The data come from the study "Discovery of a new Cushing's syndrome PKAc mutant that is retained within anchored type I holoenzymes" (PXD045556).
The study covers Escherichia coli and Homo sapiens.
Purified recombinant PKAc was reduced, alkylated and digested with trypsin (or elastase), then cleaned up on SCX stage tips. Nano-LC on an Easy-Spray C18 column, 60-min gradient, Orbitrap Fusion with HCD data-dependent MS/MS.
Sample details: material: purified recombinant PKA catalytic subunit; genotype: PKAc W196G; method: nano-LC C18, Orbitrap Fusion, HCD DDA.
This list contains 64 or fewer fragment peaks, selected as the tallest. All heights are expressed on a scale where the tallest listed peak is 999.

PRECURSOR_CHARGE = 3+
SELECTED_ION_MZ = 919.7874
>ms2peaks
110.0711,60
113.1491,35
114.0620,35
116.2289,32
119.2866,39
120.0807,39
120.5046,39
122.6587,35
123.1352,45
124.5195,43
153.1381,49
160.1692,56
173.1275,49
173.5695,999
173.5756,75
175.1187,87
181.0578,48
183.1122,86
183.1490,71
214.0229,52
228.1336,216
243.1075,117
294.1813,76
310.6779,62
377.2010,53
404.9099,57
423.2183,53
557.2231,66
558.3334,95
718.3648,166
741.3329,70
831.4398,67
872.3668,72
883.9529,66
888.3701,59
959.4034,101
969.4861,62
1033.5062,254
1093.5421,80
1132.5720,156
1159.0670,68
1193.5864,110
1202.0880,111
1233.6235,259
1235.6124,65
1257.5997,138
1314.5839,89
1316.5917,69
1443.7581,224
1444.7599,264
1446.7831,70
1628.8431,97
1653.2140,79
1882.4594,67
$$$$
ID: none found